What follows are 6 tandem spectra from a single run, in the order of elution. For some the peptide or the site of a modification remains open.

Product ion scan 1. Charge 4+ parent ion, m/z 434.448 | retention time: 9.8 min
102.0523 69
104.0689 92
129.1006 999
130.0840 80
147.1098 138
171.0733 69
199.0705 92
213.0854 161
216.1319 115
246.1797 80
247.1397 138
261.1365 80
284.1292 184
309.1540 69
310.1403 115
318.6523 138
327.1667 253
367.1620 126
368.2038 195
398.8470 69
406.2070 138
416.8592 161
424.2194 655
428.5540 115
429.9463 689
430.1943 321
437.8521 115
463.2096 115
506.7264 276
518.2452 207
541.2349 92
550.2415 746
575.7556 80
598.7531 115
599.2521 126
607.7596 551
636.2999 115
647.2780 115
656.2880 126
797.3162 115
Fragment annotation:
129.1006,y1-H2O
550.2415,y9^2
429.9463,precursor-H2O^4
424.2194,b4
607.7596,y10^2
430.1943,precursor-NH3^4
506.7264,y8^2
327.1667,b3
518.2452,b10-H2O^2
213.0854,int(PD)
318.6523,b6^2
406.2070,b4-H2O
367.1620,y9^3
599.2521,y10-H2O^2 M+1
656.2880,y11^2
310.1403,b3-NH3
437.8521,y11^3
463.2096,y7^2
598.7531,y10-H2O^2
636.2999,b6
647.2780,y11-H2O^2
797.3162,y6
199.0705,b2
541.2349,y9-H2O^2
130.0840,y1-NH3
246.1797,y2
261.1365,b5^2
575.7556,y10-CH4SO^2
171.0733,a2
309.1540,b3-H2O
Suggested sequence: E(-h2o)SKPPDSSKDEC(cam)M(ox)VK [weak, 45%]; alternatively ES(-h2o)KPPDSSKDEC(cam)M(ox)VK [very weak, 30%]; alternatively ESKPPD(-h2o)SSKDEC(cam)M(ox)VK [very weak, 10%]
Localization is not certain.
Source protein: Serotransferrin (TF, Q29443)

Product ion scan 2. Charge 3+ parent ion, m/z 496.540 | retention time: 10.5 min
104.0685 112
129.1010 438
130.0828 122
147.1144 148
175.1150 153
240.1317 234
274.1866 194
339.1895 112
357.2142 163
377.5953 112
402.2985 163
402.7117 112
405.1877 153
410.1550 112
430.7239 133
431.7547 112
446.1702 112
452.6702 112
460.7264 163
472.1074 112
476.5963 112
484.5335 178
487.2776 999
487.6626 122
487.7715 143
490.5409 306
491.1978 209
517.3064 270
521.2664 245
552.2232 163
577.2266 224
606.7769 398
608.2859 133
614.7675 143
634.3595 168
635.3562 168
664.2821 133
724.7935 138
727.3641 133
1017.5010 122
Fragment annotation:
129.1010,y1-H2O
606.7769,y11^2
490.5409,precursor-H2O^3
517.3064,y4
147.1144,y1
664.2821,y12^2
402.7117,y7^2
Suggested sequence: C(cam)DSSPDSAEDVRK, carrying a sodium ion in place of a proton (+21.982 Da) at an undetermined site [weak, 40%]

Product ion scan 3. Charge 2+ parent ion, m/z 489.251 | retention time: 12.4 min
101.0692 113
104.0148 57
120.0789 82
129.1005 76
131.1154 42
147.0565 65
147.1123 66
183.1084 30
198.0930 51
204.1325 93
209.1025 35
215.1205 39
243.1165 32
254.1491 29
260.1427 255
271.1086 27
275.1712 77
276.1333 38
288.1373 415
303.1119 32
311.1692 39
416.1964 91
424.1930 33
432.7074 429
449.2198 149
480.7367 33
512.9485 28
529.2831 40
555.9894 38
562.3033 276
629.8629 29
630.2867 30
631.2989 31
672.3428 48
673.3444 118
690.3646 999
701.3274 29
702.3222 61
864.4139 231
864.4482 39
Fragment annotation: none made
Suggested sequence: no confident match

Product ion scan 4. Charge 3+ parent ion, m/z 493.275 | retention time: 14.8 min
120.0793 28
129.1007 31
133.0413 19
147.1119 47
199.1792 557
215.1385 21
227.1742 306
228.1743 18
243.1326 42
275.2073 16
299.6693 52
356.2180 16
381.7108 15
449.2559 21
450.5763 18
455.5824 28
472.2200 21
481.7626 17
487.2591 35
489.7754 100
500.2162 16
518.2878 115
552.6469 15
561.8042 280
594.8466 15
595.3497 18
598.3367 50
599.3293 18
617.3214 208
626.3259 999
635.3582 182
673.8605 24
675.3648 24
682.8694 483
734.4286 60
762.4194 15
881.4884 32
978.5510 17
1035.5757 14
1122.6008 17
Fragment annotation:
626.3259,y11^2
199.1792,a2
682.8694,y12^2
227.1742,b2
561.8042,y10^2
617.3214,y11-H2O^2
635.3582,y5
518.2878,y9^2
489.7754,y8^2
734.4286,y6
147.1119,y1
243.1326,int(LE)
881.4884,y7
455.5824,y12^3
120.0793,immonium F
673.8605,y12-H2O^2
215.1385,int(LE-CO)
1122.6008,y10
978.5510,y8
356.2180,b3
275.2073,y2
1035.5757,y9
Suggested sequence: ILESGPFVSC(pam)VKK [moderate, 70%]

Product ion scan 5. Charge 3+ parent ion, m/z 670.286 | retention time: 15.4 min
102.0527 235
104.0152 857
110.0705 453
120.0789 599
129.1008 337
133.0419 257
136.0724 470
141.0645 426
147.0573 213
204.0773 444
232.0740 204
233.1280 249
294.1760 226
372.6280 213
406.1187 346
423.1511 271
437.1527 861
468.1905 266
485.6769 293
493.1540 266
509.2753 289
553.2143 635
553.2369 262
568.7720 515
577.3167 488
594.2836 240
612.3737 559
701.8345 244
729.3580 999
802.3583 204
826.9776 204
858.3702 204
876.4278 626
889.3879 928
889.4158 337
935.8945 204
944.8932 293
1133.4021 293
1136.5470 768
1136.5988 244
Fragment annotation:
729.3580,y7
889.3879,y15^2
437.1527,b7^2
1136.5470,y10
876.4278,y8
120.0789,immonium F
568.7720,y10^2
110.0705,immonium H
204.0773,a2
406.1187,b3
129.1008,y1-H2O
485.6769,b8^2
1133.4021,b9
509.2753,y5
493.1540,b4
133.0419,a1
701.8345,y12^2
294.1760,y2
372.6280,b6^2
232.0740,b2
802.3583,y14^2
Suggested sequence: C(cam)AC(pam)SNHEPYFGYSGAFK [strong, 90%]
Mods: carbamidomethylation on C1 and propionamide on C3
Backbone bonds with an ion: 11 of 16
Source protein: Serotransferrin (TF, Q29443)

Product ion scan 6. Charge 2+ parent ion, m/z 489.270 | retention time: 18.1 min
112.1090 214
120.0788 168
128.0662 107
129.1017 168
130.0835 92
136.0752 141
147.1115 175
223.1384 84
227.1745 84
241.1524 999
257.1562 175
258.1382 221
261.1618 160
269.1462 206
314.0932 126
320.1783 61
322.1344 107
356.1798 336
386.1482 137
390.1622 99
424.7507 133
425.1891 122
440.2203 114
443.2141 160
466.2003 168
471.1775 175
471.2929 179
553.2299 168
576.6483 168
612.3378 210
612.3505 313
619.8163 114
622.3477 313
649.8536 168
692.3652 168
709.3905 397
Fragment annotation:
241.1524,a2
709.3905,y6
356.1798,b3
622.3477,y5
258.1382,y2-NH3
269.1462,b2
147.1115,y1
120.0788,immonium F
129.1017,y1-H2O
692.3652,y6-NH3
443.2141,b4
130.0835,y1-NH3
Suggested sequence: (+26)-ELSSFIQK [strong, 85%]
Mods: an acetaldehyde adduct on the N-terminus
Backbone bonds with an ion: 4 of 7
Source protein: Vitamin D-binding protein (GC, Q3MHN5)

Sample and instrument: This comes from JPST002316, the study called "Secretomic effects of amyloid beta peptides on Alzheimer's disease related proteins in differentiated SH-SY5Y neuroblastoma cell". The sample was obtained from Homo sapiens. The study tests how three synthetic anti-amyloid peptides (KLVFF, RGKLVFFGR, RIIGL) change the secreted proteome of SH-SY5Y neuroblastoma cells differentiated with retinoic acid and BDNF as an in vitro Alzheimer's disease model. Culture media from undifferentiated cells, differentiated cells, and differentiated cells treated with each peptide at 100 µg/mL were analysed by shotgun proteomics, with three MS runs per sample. Conditions of this sample: strain: SH-SY5Y; material: culture medium (secretome); differentiation: retinoic acid and BDNF; dose: 100 µg/mL; medium: DMEM with 10% FBS; method: nanoLC ZenoTOF 7600 DDA. Enzyme: trypsin. Fragmentation type: HCD.